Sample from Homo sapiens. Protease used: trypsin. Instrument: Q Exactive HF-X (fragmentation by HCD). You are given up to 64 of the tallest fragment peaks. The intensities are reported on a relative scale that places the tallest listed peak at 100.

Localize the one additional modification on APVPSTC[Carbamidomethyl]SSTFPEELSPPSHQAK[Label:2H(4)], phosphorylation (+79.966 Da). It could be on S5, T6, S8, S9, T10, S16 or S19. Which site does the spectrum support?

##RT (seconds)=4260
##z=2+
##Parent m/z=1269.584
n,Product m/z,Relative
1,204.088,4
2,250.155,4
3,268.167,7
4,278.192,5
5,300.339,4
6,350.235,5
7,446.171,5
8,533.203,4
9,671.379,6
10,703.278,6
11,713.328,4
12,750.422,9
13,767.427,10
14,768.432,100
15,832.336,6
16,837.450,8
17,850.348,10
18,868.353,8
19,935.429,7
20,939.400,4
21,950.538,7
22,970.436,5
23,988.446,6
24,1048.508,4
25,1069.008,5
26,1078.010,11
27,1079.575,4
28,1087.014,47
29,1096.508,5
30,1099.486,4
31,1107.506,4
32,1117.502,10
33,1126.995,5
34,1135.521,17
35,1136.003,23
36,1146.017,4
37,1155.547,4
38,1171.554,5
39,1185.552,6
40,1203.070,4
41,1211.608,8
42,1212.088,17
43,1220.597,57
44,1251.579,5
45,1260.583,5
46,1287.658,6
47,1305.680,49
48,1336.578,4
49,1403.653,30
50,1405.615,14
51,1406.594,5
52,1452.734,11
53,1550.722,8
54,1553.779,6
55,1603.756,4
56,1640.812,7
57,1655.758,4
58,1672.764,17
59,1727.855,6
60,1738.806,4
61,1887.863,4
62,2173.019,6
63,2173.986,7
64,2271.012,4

Placement on S16 fits y6 at 671.379 and y7 at 768.432; placement on S19 does not. b11 at 1135.521, y12 at 1403.653 and y13 at 1550.722: consistent with S16, not with T10. Agreement with b11 at 1135.521, y12 at 1403.653 and y13 at 1550.722 is found for S16 but not for S9. Site: S16. Peptide: APVPSTC[Carbamidomethyl]SSTFPEELS[Phospho]PPSHQAK[Label:2H(4)].

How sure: near certain
What each peak is: y7 = 768.43; precursor-H3PO4²⁺ = 1220.60; y12-H3PO4 = 1305.68; y20-H3PO4²⁺ = 1087.01; y12 = 1403.65; y20²⁺ = 1136.00; b11 = 1135.52; b16-H3PO4 = 1672.76; y13-H3PO4 = 1452.73; b11-H2O = 1117.50; y7-H2O = 750.42; y13 = 1550.72; y8-H3PO4 = 837.45; y15-H3PO4 = 1640.81; b3 = 268.17; y9-H3PO4 = 950.54; y8 = 935.43; y20-H3PO4 = 2173.02; b10 = 988.45; y21²⁺ = 1185.55; y6 = 671.38; y16-H3PO4 = 1727.86; y14-H3PO4 = 1553.78; b10-H2O = 970.44; y3 = 350.24; internal PSTC[Carbamidomethyl] = 446.17; y20-H2O²⁺ = 1127.00; precursor-H2O²⁺ = 1260.58; y10-H3PO4 = 1079.58; y17-H3PO4 = 1887.86; y20 = 2271.01; y15 = 1738.81; b3-H2O = 250.16; b7 = 713.33; internal PSTC[Carbamidomethyl]S = 533.20; y9 = 1048.51; b15 = 1603.76